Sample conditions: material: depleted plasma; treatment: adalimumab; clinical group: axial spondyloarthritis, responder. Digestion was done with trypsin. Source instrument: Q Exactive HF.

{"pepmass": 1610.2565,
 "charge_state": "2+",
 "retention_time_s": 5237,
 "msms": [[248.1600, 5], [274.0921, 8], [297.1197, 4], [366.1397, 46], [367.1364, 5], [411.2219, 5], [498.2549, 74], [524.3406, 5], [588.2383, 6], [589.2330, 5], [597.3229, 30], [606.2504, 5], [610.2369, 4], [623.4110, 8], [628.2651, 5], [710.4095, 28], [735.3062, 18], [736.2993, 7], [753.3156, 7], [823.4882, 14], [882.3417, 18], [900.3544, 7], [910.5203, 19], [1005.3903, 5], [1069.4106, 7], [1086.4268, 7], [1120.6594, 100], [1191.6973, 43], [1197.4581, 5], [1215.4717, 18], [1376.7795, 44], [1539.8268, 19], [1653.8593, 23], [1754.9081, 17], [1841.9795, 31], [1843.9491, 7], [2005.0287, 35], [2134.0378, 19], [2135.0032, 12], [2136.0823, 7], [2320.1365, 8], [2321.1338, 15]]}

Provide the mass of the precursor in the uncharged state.
Neutral mass = 2 × (m/z − 1.00728) = 3218.498 Da.

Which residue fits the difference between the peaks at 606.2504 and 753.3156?
Delta = 147.0652; match: phenylalanine (F) (residue mass 147.0684).

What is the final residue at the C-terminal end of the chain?
That is lysine (K).

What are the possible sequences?
EYANQFM(ox)WEYSTNYGQAPLSLLVSYTK, probability 0.99

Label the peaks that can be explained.
248.1600 is y2; 411.2219 is y3; 498.2549 is y4; 524.3406 is int PLSLL; 588.2383 is b5-H2O; 589.2330 is b5-NH3; 597.3229 is y5; 606.2504 is b5; 623.4110 is int PLSLLV; 710.4095 is y6; 735.3062 is b6-H2O; 736.2993 is b6-NH3; 753.3156 is b6; 823.4882 is y7; 882.3417 is b7-H2O; 900.3544 is b7; 910.5203 is y8; 1069.4106 is b8-NH3; 1086.4268 is b8; 1120.6594 is y10; 1191.6973 is y11; 1197.4581 is b9-H2O; 1215.4717 is b9; 1376.7795 is y13; 1539.8268 is y14; 1653.8593 is y15; 1754.9081 is y16; 1841.9795 is y17; 2005.0287 is y18; 2134.0378 is y19; 2320.1365 is y20; 2321.1338 is y20 isotope

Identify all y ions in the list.
y2, y3, y4, y5, y6, y7, y8, y10, y11, y13, y14, y15, y16, y17, y18, y19 and y20.